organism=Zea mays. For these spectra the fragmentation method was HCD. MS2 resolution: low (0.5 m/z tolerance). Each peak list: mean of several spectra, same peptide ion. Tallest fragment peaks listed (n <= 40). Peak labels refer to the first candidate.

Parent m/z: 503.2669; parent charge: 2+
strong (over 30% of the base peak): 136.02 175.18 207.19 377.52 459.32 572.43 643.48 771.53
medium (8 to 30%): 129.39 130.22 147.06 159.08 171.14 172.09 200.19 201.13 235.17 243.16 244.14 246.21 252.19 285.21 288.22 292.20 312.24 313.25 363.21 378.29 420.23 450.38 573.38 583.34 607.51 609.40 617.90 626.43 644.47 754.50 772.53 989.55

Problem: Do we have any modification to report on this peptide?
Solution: No modifications to list.

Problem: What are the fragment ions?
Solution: 136.02 = imm. Y, 175.18 = y1, 207.19 = a2, 235.17 = b2, 312.24 = y2, 363.21 = b3, 459.32 = y3, 572.43 = y4, 573.38 = y4 M+1, 626.43 = y5-NH3, 643.48 = y5, 644.47 = y5 M+1, 754.50 = y6-NH3, 771.53 = y6, 772.53 = y6 M+1

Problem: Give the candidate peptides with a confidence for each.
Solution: AYQALFHR
Chance of being right: 0.99
Could also be: none

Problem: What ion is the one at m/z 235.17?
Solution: m/z 235.17 = b2; the first 2 residues (AY), charge 1+.

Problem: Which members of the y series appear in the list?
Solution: y1, y2, y3, y4, y5 and y6.

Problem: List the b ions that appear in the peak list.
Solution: b2 and b3.